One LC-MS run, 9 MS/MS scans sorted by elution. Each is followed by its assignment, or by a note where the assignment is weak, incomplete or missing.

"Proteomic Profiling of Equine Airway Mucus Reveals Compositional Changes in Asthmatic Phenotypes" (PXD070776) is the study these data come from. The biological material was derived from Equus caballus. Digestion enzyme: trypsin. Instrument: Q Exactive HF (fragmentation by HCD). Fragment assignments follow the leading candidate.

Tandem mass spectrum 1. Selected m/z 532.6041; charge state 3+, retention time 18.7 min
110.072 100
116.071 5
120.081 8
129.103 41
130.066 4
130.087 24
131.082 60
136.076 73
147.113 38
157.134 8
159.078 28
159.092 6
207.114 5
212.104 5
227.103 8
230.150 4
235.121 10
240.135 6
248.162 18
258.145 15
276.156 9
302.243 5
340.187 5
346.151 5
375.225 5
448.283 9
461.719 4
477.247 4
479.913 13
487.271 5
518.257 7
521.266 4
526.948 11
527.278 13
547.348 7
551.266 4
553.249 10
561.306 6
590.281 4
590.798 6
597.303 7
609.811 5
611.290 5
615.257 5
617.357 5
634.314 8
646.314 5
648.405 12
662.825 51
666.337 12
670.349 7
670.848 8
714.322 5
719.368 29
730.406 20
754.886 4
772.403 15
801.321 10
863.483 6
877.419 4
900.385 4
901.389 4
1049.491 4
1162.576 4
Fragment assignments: 147.113: y1 +K, 276.156: y2 +E, 375.225: y3 +V, 561.306: y4 +W, 772.403: y6 +PN, 590.798: y9²⁺ +HRD, 634.314: y10²⁺ +S, 662.825: y11²⁺ +G, 719.368: y12²⁺ +L, 479.913: y12³⁺, 754.886: y13²⁺ +A, 159.078: b2 +SA, 518.257: b10²⁺, 611.290: b11²⁺ +W, 129.103: y1-H2O, 130.087: y1-NH3, 258.145: y2-H2O, 1162.576: y9-H2O, 131.082: a2, 212.104: internal-PN, 110.072: immonium H, 159.092: immonium W
Matches:
1. SALGSHRDPNWVEK | very high, 99%
Intensity explained: 57%; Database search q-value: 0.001; Neutral mass: 1594.790 Da

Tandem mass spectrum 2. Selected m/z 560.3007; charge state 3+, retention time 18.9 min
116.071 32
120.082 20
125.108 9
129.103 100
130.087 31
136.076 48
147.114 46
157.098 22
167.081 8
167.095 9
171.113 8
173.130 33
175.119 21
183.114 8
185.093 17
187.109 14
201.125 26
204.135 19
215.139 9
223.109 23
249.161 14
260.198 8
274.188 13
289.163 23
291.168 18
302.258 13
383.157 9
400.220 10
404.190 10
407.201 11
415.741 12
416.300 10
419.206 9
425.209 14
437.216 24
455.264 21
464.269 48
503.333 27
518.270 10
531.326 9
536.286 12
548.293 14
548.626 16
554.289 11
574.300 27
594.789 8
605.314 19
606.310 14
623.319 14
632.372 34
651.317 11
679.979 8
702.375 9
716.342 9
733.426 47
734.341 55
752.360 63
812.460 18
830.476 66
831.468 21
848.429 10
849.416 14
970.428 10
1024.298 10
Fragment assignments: 147.114: y1 +K, 503.333: y4 +TVR, 632.372: y5 +E, 733.426: y6 +T, 830.476: y7 +P, 415.741: y7²⁺, 464.269: y8²⁺ +P, 437.216: b3 +EIH(cam), 536.286: b4 +V, 623.319: b5 +S, 752.360: b6 +E, 849.416: b7 +P, 425.209: b7²⁺, 129.103: y1-H2O, 130.087: y1-NH3, 812.460: y7-H2O, 455.264: y8-H2O²⁺, 419.206: b3-H2O, 518.270: b4-H2O, 605.314: b5-H2O, 734.341: b6-H2O, 215.139: a2, 554.289: precursor-H2O³⁺, 173.130: internal-TV-CO, 183.114: internal-TV-H2O, 187.109: internal-VS, 201.125: internal-TV
Matches:
1. EIH(cam)VSEPPTETVRK | moderate, 65%
2. E(cam)IHVSEPPTETVRK | very low, 5%
These differ only in where the modification sits.
Neutral mass: 1677.880 Da

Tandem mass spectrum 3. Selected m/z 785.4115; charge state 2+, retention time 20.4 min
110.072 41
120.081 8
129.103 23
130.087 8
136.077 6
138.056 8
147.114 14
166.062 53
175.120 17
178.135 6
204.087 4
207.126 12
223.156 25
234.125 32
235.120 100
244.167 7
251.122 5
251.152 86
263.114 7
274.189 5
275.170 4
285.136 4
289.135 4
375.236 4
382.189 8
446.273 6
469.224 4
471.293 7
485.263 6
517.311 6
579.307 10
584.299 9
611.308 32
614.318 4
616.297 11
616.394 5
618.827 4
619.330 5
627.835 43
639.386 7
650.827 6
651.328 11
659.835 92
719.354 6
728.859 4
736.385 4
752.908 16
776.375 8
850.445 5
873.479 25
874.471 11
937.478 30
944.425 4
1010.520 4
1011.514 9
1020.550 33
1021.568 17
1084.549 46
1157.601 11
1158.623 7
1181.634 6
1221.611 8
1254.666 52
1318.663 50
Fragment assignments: 175.120: y1 +R, 274.189: y2 +V, 375.236: y3 +T, 446.273: y4 +A, 517.311: y5 +A, 850.445: y8 +SM(ox)V, 937.478: y9 +S, 1084.549: y10 +F, 1221.611: y11 +H, 611.308: y11²⁺, 1318.663: y12 +P, 659.835: y12²⁺, 251.152: b2 +LH, 485.263: b4 +PH, 873.479: y9-CH4SO, 1020.550: y10-CH4SO, 579.307: y11-CH4SO²⁺, 1254.666: y12-CH4SO, 627.835: y12-CH4SO²⁺, 650.827: y12-H2O²⁺, 651.328: y12-NH3²⁺, 614.318: b5-H2O, 223.156: a2, 752.908: precursor-CH4SO²⁺, 207.126: internal-HP-CO, 235.120: internal-HP, 285.136: internal-HF, 382.189: internal-PHF, 469.224: internal-PHFS, 110.072: immonium H, 120.081: immonium F
Matches:
1. LHPHFSSM(ox)VAATVR selected as M+1 | very high, 99%
Intensity explained: 71%; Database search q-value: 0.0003; Neutral mass: 1568.808 Da (M+1 peak)

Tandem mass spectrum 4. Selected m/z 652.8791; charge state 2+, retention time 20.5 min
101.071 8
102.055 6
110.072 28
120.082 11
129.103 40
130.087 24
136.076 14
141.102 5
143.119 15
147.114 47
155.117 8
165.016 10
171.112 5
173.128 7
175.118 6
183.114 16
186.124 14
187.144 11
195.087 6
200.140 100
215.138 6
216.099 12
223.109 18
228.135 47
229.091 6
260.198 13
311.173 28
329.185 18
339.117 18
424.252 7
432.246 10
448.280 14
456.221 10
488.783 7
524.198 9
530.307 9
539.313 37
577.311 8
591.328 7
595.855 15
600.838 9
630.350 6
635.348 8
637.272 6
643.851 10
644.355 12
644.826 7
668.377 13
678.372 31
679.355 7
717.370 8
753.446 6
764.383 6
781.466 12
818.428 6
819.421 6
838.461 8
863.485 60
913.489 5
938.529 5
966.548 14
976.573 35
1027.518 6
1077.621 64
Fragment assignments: 147.114: y1 +K, 260.198: y2 +L, 448.280: y4 +ST, 678.372: y6 +TE, 863.485: y7 +K(cam), 432.246: y7²⁺, 976.573: y8 +I, 488.783: y8²⁺, 1077.621: y9 +T, 539.313: y9²⁺, 595.855: y10²⁺ +L, 228.135: b2 +NL, 329.185: b3 +T, 129.103: y1-H2O, 130.087: y1-NH3, 530.307: y9-H2O²⁺, 311.173: b3-H2O, 424.252: b4-H2O, 200.140: a2, 187.144: internal-LT-CO, 215.138: internal-LT, 102.055: immonium E
Matches:
1. NLTIK(cam)TESTLK | moderate, 75%
Neutral mass: 1303.744 Da

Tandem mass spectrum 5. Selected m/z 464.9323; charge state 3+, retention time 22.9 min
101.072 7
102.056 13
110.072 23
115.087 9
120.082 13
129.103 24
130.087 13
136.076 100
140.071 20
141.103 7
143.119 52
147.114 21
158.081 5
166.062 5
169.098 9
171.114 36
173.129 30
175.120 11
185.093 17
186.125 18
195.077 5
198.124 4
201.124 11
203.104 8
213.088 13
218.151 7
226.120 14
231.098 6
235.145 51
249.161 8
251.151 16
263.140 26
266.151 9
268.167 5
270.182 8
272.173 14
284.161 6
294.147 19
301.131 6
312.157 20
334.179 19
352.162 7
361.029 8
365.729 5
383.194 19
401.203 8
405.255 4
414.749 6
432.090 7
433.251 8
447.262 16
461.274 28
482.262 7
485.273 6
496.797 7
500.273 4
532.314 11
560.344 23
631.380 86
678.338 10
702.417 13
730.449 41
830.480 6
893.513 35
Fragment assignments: 147.114: y1 +K, 461.274: y3 +K(cam)E, 560.344: y4 +V, 631.380: y5 +A, 730.449: y6 +V, 365.729: y6²⁺, 893.513: y7 +Y, 447.262: y7²⁺, 496.797: y8²⁺ +V, 532.314: y9²⁺ +A, 231.098: b2 +ET, 401.203: b4 +VA, 500.273: b5 +V, 129.103: y1-H2O, 130.087: y1-NH3, 213.088: b2-H2O, 312.157: b3-H2O, 383.194: b4-H2O, 482.262: b5-H2O, 102.056: a1, 203.104: a2, 143.119: internal-VA-CO, 171.114: internal-VA, 173.129: internal-TV-CO, 201.124: internal-TV, 235.145: internal-VY-CO, 263.140: internal-VY, 270.182: internal-VAV, 334.179: internal-AVY, 485.273: internal-AVK(cam)E, 136.076: immonium Y
Matches:
1. ETVAVYVAVK(cam)EK | moderate, 70%
Neutral mass: 1391.775 Da

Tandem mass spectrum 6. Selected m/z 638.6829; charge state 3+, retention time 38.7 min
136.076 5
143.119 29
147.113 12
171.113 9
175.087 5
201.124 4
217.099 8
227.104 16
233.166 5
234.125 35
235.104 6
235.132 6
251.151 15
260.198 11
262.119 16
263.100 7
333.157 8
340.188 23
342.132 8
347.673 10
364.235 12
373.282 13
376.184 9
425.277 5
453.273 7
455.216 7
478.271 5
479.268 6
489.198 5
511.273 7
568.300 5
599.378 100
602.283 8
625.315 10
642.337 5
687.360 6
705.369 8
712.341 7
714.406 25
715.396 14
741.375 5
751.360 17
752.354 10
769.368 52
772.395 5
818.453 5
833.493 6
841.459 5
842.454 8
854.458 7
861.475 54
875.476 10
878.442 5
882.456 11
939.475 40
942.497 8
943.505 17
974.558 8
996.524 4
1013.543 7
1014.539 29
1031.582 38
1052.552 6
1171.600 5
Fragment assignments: 147.113: y1 +K, 260.198: y2 +L, 373.282: y3 +L, 599.378: y5 +PE, 714.406: y6 +D, 861.475: y7 +F, 974.558: y8 +L, 1031.582: y9 +G, 251.151: b2 +IH, 364.235: b3 +L, 511.273: b4 +M(ox), 625.315: b5 +N, 712.341: b6 +S, 769.368: b7 +G, 882.456: b8 +I, 939.475: b9 +G, 1052.552: b10 +L, 479.268: y8-NH3²⁺, 347.673: b6-H2O²⁺, 705.369: b7-CH4SO, 751.360: b7-H2O, 376.184: b7-H2O²⁺, 818.453: b8-CH4SO, 875.476: b9-CH4SO, 741.375: a7, 854.458: a8, 143.119: internal-GI-CO, 171.113: internal-GI, 227.104: internal-PE, 340.188: internal-PEL, 342.132: internal-DPE, 453.273: internal-PELL, 455.216: internal-DPEL, 489.198: internal-FDPE
Matches:
1. IHLM(ox)NSGIGLFDPELLK selected as M+1 | very high, 99%
Intensity explained: 69%; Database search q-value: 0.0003; Neutral mass: 1913.027 Da (M+1 peak)

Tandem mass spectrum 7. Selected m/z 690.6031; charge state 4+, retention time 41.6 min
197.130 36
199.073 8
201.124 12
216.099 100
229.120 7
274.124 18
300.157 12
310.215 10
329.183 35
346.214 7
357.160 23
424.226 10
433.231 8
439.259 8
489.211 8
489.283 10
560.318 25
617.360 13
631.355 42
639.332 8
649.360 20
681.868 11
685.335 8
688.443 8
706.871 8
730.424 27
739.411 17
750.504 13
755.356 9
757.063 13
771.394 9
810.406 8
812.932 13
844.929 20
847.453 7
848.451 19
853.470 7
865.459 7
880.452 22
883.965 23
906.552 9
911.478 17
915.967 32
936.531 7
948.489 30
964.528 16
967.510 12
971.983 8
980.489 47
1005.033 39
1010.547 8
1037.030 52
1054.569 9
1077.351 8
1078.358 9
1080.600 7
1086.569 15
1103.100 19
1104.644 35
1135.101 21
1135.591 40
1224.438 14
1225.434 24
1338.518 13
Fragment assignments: 750.504: y6, 649.360: y10²⁺, 706.871: y11²⁺ +D, 771.394: y12²⁺ +E, 844.929: y13²⁺ +F, 880.452: y14²⁺ +A, 915.967: y15²⁺ +A, 980.489: y16²⁺ +E, 1037.030: y17²⁺ +I, 1086.569: y18²⁺ +V, 1135.101: y19²⁺ +P, 757.063: y19³⁺, 810.406: y20³⁺ +C(cam), 216.099: b2 +SQ, 329.183: b3 +L, 489.211: b4 +C(cam), 685.335: b6 +PV, 617.360: y10-CH4SO²⁺, 812.932: y13-CH4SO²⁺, 848.451: y14-CH4SO²⁺, 883.965: y15-CH4SO²⁺, 948.489: y16-CH4SO²⁺, 971.983: y16-NH3²⁺, 1005.033: y17-CH4SO²⁺, 1054.569: y18-CH4SO²⁺, 199.073: b2-NH3, 197.130: internal-PV, 201.124: internal-DL-CO, 229.120: internal-DL, 274.124: internal-LC(cam), 310.215: internal-PVI, 357.160: internal-C(cam)PV, 439.259: internal-PVIE
Matches:
1. SQLC(cam)PVIEAAFEDM(ox)REDLLHLVR selected as M+2 | very high, 99%
Intensity explained: 61%; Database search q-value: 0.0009; Neutral mass: 2758.383 Da (M+2 peak)

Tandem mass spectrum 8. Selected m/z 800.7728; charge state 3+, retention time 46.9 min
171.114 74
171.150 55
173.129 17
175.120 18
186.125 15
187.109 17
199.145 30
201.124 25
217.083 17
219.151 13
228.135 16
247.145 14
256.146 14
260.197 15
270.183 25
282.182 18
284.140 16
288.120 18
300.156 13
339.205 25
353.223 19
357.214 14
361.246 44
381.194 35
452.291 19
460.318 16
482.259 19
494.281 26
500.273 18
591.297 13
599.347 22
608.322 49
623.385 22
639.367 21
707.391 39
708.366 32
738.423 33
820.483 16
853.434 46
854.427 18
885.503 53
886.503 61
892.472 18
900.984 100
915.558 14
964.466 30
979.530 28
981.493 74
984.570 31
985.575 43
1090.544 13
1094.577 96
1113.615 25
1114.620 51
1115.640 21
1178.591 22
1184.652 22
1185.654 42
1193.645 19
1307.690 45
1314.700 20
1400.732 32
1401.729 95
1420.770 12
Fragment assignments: 260.197: y2 +LK, 361.246: y3 +T, 460.318: y4 +V, 623.385: y5 +Y, 853.434: y7 +DD, 981.493: y8 +Q, 1094.577: y9 +L, 1193.645: y10 +V, 1307.690: y11 +N, 1420.770: y12 +I, 900.984: y15²⁺ +PPW, 171.114: b2 +AV, 270.183: b3 +V, 357.214: b4 +S, 599.347: b6 +LE, 979.530: b9 +PPW, 964.466: y8-NH3, 892.472: y15-NH3²⁺, 339.205: b4-H2O, 452.291: b5-H2O, 381.194: internal-PPW, 494.281: internal-PPWI, 608.322: internal-PPWIN, 707.391: internal-PPWINV
Matches:
1. AVVSLEPPWINVLQDDYVTLK selected as M+1 | very high, 99%
Intensity explained: 46%; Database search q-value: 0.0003; Neutral mass: 2399.297 Da (M+1 peak)

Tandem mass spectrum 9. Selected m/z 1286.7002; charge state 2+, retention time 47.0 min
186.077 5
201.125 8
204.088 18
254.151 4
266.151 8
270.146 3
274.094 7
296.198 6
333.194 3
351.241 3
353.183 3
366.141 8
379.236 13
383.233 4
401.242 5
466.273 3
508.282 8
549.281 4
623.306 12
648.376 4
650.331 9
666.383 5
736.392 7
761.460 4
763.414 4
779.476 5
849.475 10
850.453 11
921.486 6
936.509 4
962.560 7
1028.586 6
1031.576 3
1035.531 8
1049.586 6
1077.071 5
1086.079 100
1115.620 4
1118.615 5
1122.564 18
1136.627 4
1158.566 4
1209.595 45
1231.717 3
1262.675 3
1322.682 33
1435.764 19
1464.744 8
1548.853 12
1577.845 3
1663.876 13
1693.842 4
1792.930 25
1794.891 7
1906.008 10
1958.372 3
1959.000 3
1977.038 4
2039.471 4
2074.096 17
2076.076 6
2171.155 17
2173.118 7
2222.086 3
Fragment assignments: 549.281: y4, 650.331: y5 +T, 763.414: y6 +L, 850.453: y7 +S, 921.486: y8 +A, 1035.531: y9 +N, 1122.564: y10 +S, 1209.595: y11 +S, 1322.682: y12 +L, 1435.764: y13 +L, 1548.853: y14 +L, 1663.876: y15 +D, 1792.930: y16 +E, 1906.008: y17 +I, 1977.038: y18 +A, 2074.096: y19 +P, 2171.155: y20 +P, 1086.079: y20²⁺, 201.125: b2 +LS, 401.242: b4 +LS, 666.383: b7 +PPA, 779.476: b8 +I, 1136.627: b11 +EDL, 1077.071: y20-H2O²⁺, 296.198: b3-H2O, 383.233: b4-H2O, 648.376: b7-H2O, 761.460: b8-H2O, 1118.615: b11-H2O, 266.151: internal-PPA, 353.183: internal-SPPA, 379.236: internal-PPAI, 508.282: internal-PPAIE, 623.306: internal-PPAIED
Matches:
1. LSLSPPAIEDLLLSSNASLTC(cam)TLR selected as M+1 | very high, 99%
Intensity explained: 74%; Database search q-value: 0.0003; Neutral mass: 2571.386 Da (M+1 peak)